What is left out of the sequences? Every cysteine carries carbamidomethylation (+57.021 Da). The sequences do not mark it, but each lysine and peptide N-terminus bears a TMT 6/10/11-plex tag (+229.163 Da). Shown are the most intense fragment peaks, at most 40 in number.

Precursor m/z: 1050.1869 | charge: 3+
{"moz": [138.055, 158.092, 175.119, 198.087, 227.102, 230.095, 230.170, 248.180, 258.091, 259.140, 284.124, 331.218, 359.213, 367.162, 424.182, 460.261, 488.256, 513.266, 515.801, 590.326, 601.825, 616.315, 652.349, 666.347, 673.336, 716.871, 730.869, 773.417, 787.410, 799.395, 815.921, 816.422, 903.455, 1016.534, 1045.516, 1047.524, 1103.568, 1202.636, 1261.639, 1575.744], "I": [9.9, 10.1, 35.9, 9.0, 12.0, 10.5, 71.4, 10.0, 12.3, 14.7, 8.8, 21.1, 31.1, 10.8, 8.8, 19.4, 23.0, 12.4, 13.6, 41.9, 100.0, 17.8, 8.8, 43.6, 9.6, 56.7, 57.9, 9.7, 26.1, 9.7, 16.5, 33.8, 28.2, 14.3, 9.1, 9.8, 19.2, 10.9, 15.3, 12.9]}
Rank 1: EEQGKGDEEIGPCSASLSPEGTGVTR
P(correct): 99%
PTMs: only the fixed ones | Elemental formula: C124[13C]8H216N34[15N]2O50S | Error: -0.2 ppm | Intensity explained: 83% | Cleavages seen: 17 of 25 | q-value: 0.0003 | Species: Rattus norvegicus
Assigned peaks: 158.092 y1-NH3 | 175.119 y1 | 227.102 internal PE | 230.095 internal PC-CO | 230.170 tag ion | 258.091 internal PC | 259.140 y2-NH3 | 284.124 internal PEG | 331.218 a1 | 359.213 b1 | 460.261 a2 | 488.256 b2 | 515.801 b5^2+ | 590.326 y6 | 601.825 b7^2+ | 616.315 b3 | 666.347 b8^2+ | 673.336 b4 | 730.869 b9^2+ | 787.410 b10^2+ | 799.395 y8-NH3 | 815.921 b11^2+ | 816.422 y8 | 903.455 y9 | 1016.534 y10 | 1103.568 y11 | 1202.636 b7 | 1261.639 y13 | 1575.744 y16

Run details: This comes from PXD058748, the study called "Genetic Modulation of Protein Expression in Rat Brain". Sampled organism(s): Rattus norvegicus. Conditions of this sample: material: whole brain. Protease used: trypsin. Acquired on Orbitrap Fusion with HCD.